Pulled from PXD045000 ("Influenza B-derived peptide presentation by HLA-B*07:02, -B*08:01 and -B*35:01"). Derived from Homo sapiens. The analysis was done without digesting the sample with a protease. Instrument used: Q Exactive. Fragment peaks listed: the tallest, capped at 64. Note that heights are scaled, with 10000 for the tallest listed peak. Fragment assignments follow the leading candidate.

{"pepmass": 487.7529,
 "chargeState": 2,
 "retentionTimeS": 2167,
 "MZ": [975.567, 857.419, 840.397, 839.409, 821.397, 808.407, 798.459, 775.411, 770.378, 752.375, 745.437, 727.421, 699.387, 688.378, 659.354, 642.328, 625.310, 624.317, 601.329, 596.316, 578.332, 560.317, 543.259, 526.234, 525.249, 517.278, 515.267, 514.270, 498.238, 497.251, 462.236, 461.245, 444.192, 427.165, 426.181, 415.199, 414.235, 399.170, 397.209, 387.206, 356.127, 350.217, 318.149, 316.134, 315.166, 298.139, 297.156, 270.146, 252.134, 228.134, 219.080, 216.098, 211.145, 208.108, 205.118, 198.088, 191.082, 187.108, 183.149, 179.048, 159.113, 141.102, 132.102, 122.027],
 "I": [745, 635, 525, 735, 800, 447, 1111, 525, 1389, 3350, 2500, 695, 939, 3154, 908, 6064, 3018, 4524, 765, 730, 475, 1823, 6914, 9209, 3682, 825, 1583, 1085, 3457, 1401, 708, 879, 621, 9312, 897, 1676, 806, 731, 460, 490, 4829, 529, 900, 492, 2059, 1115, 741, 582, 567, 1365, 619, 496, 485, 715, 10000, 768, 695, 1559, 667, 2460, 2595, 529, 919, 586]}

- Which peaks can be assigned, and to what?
  - 205.118: y2 +SV
- 444.192: b4
- 543.259: b5 +V
- 642.328: b6 +V
- 857.419: b8 +QS
- 187.108: y2-H2O
- 315.166: y3-H2O
- 414.235: y4-H2O
- 208.108: b2-H2O
- 356.127: b3-NH3
- 426.181: b4-H2O
- 427.165: b4-NH3
- 525.249: b5-H2O
- 526.234: b5-NH3
- 578.332: b6-CH4SO
- 624.317: b6-H2O
- 752.375: b7-H2O
- 839.409: b8-H2O
- 840.397: b8-NH3
- 515.267: a5
- 198.088: internal QS-H2O
- 216.098: internal QS
- 219.080: internal M[Oxidation]A
- 228.134: internal VQ
- 316.134: internal PM[Oxidation]A
- 318.149: internal M[Oxidation]AV
- 415.199: internal PM[Oxidation]AV
- 514.270: internal PM[Oxidation]AVV

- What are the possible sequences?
  QPM[Oxidation]AVVQSV
ID confidence: confident
Other candidates: -

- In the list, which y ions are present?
  y2.